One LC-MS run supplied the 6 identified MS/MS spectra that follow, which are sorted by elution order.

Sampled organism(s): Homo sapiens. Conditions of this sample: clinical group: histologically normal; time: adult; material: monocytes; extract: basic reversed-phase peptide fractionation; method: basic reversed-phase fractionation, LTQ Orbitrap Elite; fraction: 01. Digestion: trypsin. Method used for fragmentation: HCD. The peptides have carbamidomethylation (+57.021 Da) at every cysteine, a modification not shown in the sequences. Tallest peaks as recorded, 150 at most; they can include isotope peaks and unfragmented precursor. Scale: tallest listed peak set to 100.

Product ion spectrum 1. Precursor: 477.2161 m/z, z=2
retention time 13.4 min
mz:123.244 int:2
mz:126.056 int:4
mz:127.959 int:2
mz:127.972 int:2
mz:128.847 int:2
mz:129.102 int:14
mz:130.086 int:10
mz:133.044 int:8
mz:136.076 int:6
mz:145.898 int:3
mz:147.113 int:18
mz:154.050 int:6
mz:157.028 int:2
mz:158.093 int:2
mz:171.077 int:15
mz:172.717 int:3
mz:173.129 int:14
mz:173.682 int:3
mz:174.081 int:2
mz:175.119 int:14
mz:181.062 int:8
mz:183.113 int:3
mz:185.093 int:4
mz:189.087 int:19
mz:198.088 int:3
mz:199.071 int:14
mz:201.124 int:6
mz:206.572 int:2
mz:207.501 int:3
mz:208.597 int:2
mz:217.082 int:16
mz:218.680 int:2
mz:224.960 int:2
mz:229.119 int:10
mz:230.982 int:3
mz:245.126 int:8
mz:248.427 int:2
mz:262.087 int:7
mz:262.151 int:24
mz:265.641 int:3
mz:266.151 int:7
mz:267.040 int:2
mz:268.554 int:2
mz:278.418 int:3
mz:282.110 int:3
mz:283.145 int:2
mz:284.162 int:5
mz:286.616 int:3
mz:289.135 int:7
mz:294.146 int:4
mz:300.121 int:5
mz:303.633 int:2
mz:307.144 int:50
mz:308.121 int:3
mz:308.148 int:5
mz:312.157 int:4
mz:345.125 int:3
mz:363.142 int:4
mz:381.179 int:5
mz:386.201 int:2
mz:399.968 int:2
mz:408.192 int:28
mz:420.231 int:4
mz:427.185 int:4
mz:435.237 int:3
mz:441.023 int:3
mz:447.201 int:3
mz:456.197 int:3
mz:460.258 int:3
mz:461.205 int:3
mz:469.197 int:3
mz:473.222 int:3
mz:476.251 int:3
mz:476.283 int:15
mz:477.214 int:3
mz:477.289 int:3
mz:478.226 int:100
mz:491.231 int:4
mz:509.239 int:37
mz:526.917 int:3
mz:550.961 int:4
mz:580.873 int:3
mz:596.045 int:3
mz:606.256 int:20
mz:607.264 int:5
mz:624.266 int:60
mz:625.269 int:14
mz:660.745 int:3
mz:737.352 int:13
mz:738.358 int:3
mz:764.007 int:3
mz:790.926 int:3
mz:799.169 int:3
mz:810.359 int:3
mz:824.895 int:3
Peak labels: y1 +K 147.113, y2 +C 307.144, y3 +T 408.192, y4 +T 509.239, y5 +D 624.266, y6 +L 737.352, b2 +ES 217.082, y1-H2O 129.102, y1-NH3 130.086, y2-H2O 289.135, y4-H2O 491.231, y5-H2O 606.256, y5-H2O^2 303.633, b2-H2O 199.071, b3-H2O 312.157, b4-H2O 427.185, a2 189.087, parent^2 477.214, internal SL-CO 173.129, internal SL-H2O 183.113, internal SL 201.124, internal LD 229.119, internal TC 262.087, imm C(cam) 133.044, y2 13C 308.148, y5-H2O 13C 607.264, y5 13C 625.269, y6 13C 738.358
Suggested sequence: ESLDTTCK
Probability: 99%
Monoisotopic mass: 952.4172 Da; Explained intensity: 52%; Taxon: Homo sapiens; Residues the ladder does not order: E1-S2

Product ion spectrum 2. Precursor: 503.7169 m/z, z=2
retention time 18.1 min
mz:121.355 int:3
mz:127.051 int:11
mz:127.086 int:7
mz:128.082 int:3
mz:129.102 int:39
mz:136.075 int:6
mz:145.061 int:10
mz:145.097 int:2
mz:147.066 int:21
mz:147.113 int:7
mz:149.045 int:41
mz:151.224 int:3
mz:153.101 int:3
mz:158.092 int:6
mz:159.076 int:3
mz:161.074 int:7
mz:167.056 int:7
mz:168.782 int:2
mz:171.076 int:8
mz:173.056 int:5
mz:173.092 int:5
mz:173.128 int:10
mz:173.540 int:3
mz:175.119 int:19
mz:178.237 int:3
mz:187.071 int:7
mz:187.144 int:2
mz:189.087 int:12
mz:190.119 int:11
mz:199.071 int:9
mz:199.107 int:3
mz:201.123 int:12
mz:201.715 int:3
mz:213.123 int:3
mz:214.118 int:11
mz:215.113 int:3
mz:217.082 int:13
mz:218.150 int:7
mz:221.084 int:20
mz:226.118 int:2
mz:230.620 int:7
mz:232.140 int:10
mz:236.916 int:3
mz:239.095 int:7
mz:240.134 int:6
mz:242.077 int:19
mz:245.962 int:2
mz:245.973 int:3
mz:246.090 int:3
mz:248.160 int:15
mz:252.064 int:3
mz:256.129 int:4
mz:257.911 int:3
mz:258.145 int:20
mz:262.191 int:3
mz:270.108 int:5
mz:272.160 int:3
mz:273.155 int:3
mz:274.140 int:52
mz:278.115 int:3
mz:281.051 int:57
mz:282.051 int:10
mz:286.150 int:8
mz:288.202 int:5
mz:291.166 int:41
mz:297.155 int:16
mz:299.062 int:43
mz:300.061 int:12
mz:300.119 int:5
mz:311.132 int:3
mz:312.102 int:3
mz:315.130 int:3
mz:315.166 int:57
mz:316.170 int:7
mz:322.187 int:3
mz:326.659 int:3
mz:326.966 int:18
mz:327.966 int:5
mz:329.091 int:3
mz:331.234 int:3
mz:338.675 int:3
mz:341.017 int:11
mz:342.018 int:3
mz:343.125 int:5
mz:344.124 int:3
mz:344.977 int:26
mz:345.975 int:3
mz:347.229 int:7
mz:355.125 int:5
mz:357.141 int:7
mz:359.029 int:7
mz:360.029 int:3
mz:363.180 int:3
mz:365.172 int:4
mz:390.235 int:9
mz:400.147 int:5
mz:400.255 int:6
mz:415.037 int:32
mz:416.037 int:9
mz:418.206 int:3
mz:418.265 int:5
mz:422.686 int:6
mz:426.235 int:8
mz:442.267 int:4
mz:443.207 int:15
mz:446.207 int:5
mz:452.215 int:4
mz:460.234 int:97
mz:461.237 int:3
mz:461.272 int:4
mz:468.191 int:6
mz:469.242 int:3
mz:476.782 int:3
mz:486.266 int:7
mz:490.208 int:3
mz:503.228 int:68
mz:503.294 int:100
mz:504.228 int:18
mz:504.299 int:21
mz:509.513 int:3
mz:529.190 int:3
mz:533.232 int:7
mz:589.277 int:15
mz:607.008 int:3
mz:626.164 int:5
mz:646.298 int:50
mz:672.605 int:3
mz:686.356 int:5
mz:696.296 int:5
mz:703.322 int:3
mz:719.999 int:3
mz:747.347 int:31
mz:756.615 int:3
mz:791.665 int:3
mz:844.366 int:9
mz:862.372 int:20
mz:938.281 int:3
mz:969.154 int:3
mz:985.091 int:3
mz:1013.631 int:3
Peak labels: y1 +R 175.119, y2 +G 232.140, y3 +M 363.180, y4 +P 460.234, y4^2 230.620, y5 +E 589.277, y6 +G 646.298, y7 +T 747.347, y8 +D 862.372, b1 +[Carbamyl]-T 145.061, y1-NH3 158.092, y2-NH3 215.113, y4-NH3 443.207, y7-H2O^2 365.172, y8-H2O 844.366, y8-H2O^2 422.686, b2-H2O 242.077, b3-H2O 343.125, b4-H2O 400.147, b5-H2O 529.190, y4 13C 461.237
Suggested sequence: [Carbamyl]-TDTGEPMGR
Probability: 99%
Monoisotopic mass: 1005.4186 Da; Explained intensity: 22%; Taxon: Homo sapiens; Residues the ladder does not order: none

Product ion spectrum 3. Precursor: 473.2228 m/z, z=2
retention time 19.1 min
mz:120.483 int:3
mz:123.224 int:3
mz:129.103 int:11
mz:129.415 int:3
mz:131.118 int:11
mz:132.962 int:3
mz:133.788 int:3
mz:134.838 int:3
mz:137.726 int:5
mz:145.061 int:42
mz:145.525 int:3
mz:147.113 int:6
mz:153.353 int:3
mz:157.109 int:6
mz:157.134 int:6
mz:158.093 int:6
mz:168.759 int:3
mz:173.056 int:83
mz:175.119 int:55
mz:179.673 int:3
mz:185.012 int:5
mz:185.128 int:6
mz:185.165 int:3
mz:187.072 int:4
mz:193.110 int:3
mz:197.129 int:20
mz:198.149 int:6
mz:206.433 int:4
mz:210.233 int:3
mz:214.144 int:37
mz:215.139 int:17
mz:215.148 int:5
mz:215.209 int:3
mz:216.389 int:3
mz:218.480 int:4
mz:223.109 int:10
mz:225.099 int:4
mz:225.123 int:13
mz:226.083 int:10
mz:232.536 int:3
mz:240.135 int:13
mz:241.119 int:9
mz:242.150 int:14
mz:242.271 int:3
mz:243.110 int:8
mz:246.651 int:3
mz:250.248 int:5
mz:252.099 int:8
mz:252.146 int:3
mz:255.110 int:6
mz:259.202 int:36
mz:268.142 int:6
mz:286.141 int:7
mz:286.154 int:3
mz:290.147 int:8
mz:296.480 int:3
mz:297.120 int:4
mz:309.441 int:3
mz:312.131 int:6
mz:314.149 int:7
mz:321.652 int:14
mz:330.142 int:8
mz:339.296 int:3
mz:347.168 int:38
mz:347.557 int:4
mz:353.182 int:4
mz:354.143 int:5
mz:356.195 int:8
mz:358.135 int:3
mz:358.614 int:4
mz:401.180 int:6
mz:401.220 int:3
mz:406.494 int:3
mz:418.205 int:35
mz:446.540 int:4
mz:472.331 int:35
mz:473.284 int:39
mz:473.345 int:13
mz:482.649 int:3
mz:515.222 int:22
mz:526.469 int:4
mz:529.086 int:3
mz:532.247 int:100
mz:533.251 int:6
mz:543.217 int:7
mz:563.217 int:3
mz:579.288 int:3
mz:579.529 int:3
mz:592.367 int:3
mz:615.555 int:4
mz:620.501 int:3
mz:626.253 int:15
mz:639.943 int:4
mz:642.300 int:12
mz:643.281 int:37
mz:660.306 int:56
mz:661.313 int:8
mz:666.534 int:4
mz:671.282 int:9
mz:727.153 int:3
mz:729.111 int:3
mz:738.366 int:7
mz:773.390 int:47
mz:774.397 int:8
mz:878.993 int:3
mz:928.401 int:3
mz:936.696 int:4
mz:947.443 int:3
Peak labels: y1 +R 175.119, y2 +D 290.147, y3 +G 347.168, y4 +A 418.205, y5 +N 532.247, y6 +Q 660.306, y7 +L 773.390, b1 +[Carbamyl]-E 173.056, b2 +L 286.141, y1-H2O 157.109, y1-NH3 158.093, y3-NH3 330.142, y4-NH3 401.180, y5-NH3 515.222, y6-H2O 642.300, y6-NH3 643.281, y6-H2O^2 321.652, a1 145.061, internal LQ 242.150, internal QN 243.110, internal QNA 314.149, internal LQN 356.195, internal NAGD 358.135, y5 13C 533.251, y6 13C 661.313, y7 13C 774.397
Suggested sequence: [Carbamyl]-ELQNAGDR
Probability: 99%
Monoisotopic mass: 944.4312 Da; Explained intensity: 54%; Taxon: Homo sapiens; Residues the ladder does not order: none

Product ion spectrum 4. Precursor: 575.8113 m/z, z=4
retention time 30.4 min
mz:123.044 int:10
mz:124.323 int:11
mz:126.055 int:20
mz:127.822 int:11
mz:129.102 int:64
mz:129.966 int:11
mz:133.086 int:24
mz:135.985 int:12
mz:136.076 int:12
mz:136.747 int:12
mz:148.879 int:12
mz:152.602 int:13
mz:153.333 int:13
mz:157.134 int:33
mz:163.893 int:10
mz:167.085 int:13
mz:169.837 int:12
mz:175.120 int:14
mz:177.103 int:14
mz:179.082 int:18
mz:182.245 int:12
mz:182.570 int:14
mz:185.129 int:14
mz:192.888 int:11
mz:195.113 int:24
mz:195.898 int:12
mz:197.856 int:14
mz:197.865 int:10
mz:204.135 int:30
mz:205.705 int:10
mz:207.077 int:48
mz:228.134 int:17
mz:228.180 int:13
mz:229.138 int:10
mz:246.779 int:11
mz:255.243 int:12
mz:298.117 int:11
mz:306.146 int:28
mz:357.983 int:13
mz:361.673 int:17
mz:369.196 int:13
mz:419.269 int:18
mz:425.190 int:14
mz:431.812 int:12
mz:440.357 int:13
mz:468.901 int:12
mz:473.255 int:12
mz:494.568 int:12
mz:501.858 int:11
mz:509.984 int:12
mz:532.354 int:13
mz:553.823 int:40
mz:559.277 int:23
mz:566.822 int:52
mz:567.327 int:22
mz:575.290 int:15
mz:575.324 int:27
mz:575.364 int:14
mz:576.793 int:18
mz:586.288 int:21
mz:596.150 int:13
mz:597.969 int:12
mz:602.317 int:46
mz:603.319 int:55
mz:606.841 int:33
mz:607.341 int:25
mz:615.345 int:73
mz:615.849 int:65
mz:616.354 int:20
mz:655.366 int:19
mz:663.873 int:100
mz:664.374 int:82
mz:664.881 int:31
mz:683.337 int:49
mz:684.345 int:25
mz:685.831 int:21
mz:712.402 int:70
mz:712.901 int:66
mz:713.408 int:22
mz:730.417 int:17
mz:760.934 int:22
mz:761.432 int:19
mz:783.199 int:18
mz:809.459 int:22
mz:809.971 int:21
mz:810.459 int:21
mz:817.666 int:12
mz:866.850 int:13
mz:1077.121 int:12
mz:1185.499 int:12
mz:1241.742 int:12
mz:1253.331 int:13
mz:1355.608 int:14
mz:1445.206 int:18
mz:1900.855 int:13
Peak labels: y1 +R 175.120, y10^2 566.822, y11^2 +P 615.345, y12^2 +P 663.873, y13^2 +P 712.402, y14^2 +P 760.934, y15^2 +P 809.459, b2 +[Carbamyl]-AL 228.134, b5 +DDK 586.288, b6 +P 683.337, y11-NH3^2 606.841, y12-NH3^2 655.366, y10^2 13C 567.327, y11-NH3^2 13C 607.341, y11^2 13C 615.849, y11^2 13C2 616.354, y12^2 13C 664.374, y12^2 13C2 664.881, b6 13C 684.345, y13^2 13C 712.901, y13^2 13C2 713.408, y14^2 13C 761.432
Suggested sequence: [Carbamyl]-ALDDKPPPPPPPVGNRPSIHR
Probability: 90%
Monoisotopic mass: 2299.2185 Da; Explained intensity: 41%; Taxon: Homo sapiens; Residues the ladder does not order: A1-L2, D3-K5, P12-H20

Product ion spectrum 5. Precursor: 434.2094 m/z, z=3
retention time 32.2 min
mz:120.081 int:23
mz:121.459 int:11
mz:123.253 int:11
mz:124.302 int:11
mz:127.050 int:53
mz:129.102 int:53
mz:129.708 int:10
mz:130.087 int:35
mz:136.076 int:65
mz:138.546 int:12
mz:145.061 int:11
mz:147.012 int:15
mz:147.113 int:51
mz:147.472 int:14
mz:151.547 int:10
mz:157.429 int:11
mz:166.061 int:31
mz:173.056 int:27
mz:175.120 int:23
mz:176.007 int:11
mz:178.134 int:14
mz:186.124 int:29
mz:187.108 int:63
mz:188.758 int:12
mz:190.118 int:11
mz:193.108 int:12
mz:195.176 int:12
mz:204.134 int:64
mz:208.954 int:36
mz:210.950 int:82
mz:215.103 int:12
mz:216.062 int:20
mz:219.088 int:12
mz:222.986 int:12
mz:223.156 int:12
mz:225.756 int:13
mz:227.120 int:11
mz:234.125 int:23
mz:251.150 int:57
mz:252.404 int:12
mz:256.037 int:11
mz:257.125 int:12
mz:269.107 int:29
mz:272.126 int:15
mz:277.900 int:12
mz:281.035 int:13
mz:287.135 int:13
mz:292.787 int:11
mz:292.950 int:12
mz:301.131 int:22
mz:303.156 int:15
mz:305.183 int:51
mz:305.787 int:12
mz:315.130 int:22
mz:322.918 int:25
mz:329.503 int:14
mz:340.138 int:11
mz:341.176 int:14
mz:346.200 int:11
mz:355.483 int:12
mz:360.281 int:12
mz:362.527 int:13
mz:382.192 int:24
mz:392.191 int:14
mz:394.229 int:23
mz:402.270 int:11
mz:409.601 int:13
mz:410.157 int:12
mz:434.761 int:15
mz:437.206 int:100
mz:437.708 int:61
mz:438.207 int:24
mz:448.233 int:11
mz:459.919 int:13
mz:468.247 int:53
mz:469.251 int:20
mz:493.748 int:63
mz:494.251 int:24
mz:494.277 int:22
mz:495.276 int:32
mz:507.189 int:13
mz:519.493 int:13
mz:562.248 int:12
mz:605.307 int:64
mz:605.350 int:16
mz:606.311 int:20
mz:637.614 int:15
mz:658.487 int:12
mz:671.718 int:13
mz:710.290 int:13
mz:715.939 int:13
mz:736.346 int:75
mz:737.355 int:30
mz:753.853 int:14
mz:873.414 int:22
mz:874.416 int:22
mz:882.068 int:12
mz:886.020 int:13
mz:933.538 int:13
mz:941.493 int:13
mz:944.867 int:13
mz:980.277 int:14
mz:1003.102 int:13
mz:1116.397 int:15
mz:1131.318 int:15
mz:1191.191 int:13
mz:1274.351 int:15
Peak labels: y1 +K 147.113, y2 +G 204.134, y3 +T 305.183, y4 +Y 468.247, y5 +H 605.307, y5^2 303.156, y6 +M 736.346, y7^2 +H 437.206, y8^2 +L 493.748, y8^3 329.503, y9^3 +V 362.527, b2 +[Carbamyl]-GD 216.062, b3 +V 315.130, y1-H2O 129.102, y1-NH3 130.087, y2-H2O 186.124, y2-NH3 187.108, a3 287.135, internal LHM 382.192, imm Y 136.076, y7^2 13C 437.708, y7^2 13C2 438.207, y4 13C 469.251, y8^2 13C 494.251, y5 13C 606.311, y6 13C 737.355
Suggested sequence: [Carbamyl]-GDVLHMHYTGK
Probability: 99%
Monoisotopic mass: 1299.6030 Da; Explained intensity: 44%; Taxon: Homo sapiens; Residues the ladder does not order: G1-D2

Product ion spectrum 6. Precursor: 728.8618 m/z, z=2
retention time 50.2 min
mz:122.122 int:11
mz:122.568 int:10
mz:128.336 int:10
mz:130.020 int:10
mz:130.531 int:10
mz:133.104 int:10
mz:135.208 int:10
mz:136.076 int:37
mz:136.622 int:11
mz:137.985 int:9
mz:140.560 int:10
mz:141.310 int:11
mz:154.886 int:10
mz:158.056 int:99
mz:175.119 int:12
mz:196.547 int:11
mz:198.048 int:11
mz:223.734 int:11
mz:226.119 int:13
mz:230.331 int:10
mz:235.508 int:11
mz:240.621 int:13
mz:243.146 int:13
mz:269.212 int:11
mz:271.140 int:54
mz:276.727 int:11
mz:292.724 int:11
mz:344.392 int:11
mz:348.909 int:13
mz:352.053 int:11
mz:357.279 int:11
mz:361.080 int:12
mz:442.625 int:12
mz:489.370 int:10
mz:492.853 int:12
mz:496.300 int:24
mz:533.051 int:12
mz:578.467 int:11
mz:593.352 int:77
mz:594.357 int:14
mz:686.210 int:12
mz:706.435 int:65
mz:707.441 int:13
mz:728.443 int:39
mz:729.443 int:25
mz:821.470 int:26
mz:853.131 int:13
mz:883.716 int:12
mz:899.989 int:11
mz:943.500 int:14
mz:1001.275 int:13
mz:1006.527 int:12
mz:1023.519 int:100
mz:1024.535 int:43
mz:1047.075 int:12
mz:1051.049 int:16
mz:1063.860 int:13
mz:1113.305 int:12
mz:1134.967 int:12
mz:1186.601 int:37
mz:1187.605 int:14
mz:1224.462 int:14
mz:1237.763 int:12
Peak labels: y1 +R 175.119, y4 +HAL 496.300, y5 +P 593.352, y6 +I 706.435, y7 +D 821.470, y9 +SD 1023.519, y10 +Y 1186.601, b1 +[Carbamyl]-N 158.056, b2 +L 271.140, a2 243.146, imm Y 136.076, y5 13C 594.357, y6 13C 707.441, y10 13C 1187.605
Suggested sequence: [Carbamyl]-NLYSDDIPHALR
Probability: 99%
Monoisotopic mass: 1455.7106 Da; Explained intensity: 48%; Taxon: Homo sapiens; Residues the ladder does not order: S4-D5, H9-L11